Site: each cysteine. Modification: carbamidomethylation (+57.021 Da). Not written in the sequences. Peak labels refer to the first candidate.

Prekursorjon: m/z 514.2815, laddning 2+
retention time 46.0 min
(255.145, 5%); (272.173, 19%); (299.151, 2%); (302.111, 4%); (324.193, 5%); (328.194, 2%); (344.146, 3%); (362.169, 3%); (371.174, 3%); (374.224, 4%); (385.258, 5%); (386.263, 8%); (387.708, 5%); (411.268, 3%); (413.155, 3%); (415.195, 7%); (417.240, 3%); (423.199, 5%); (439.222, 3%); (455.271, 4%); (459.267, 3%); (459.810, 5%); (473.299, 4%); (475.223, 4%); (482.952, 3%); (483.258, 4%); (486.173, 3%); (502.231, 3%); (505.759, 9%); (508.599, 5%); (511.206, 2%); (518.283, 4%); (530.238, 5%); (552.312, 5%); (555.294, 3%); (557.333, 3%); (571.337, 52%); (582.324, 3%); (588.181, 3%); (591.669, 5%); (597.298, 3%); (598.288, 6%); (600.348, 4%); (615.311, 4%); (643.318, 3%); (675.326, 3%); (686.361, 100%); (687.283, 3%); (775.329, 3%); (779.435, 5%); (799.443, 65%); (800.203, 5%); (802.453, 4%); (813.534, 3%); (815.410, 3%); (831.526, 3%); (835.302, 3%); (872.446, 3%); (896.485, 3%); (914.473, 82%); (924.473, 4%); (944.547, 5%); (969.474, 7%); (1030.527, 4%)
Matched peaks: 255.145 is y2-NH3, 272.173 is y2, 324.193 is b3-H2O, 344.146 is int DLD, 385.258 is y3, 439.222 is b4-H2O, 571.337 is y4, 643.318 is b5, 686.361 is y5, 799.443 is y6, 914.473 is y7
Candidate: IDLDWIPR - 99%
Molecular formula: C48H74N12O13 | Error: -1.3 ppm | Cleavages seen: 6 of 7 | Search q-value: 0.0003 | Precursor neutral mass: 1026.548 Da | Residues the ladder does not order: P7-R8

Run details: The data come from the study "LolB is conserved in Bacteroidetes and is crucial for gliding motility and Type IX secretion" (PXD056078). Sample organism: Flavobacterium johnsoniae. Membranes pelleted by ultracentrifugation, inner membrane solubilized with N-lauroylsarcosine; FASP trypsin digestion; nanoElute2 60 min gradient, C18 25 cm column; timsTOF Pro PASEF; PEAKS label-free quantification. Protein digestion was performed with trypsin. Spectra were acquired on timsTOF Pro.